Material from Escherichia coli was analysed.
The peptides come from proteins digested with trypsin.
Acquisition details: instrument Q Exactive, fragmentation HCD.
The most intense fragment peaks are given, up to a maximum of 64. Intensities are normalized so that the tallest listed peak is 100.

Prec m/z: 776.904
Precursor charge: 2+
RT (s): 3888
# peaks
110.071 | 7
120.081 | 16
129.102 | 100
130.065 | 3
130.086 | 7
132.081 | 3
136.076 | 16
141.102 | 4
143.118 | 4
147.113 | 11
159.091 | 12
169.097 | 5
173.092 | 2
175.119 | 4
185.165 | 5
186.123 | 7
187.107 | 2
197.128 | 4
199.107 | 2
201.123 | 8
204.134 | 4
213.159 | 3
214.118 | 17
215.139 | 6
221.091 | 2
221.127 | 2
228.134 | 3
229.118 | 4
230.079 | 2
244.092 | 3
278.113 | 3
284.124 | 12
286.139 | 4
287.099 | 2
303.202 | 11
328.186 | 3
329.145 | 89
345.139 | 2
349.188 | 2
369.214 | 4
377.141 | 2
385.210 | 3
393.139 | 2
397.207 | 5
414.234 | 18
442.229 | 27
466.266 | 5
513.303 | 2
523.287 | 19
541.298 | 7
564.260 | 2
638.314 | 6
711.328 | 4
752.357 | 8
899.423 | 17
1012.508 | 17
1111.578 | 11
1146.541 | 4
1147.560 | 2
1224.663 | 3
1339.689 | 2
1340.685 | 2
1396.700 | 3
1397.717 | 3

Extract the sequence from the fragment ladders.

Precursor at m/z 776.904 and 2+, hence neutral mass 1551.793 Da.

y series | from C-terminus | start H2O + H+ (19.018):
y1 147.113: +128.095 = K
y(n) 303.202: +156.089 = a gap that could be R, or G + V
y(n) 466.266: +163.064 = Y
y(n) 523.287: +57.021 = G
y(n) 638.314: +115.027 = D
y(n) 752.357: +114.043 = N
y(n) 899.423: +147.066 = F
y(n) 1012.508: +113.085 = L/I
y(n) 1111.578: +99.070 = V
y(n) 1224.663: +113.085 = L/I
y(n) 1339.689: +115.026 = D
y(n) 1396.700: +57.011 = G
MH+ - last y ion: 156.10 = V with the terminal +57.02

b ladder from the N-terminus, baseline proton = 1.007:
b2 214.118: +213.111 = a gap that could be G + R, or N + V
b3 329.145: +115.027 = D
b4 442.229: +113.084 = L/I
b5 541.298: +99.069 = V

Partial sequence: (cam)-VGDLVLFNDGY{156.089}K. I and L are not distinguished.

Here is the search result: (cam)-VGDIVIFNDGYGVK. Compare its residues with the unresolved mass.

- GV: calculated 156.090, observed 156.089
Whole peptide: calculated 1551.793 Da, measured 1551.793.

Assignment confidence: probable, 85%
Runners-up: (cam)-VGDIVIFNDGYVGK [unlikely, 5%]
Ions assigned, assuming the first: a1 129.102 | b3 329.145 | b4 442.229 | y5 523.287 | a4 414.234 | b2 214.118 | y9 1012.508 | y8 899.423 | imm. F 120.081 | imm. Y 136.076 | y10 1111.578 | y3 303.202 | y1 147.113 | internal-DI-CO 201.123 | y7 752.357 | a2 186.123 | b5 541.298 | y1-NH3 130.086 | y6 638.314 | internal-IV-CO 185.165 | y4 466.266 | internal-DI 229.118 | internal-GDI 286.139 | internal-IV 213.159 | internal-GYG 278.113 | internal-DIV 328.186 | y13 1396.700 | internal-GDIV 385.210 | y11 1224.663 | internal-NDG 287.099 | internal-GY 221.091 | y12 M+1 1340.685 | y12 1339.689 | a5 513.303 | internal-ND 230.079 | internal-DGYG 393.139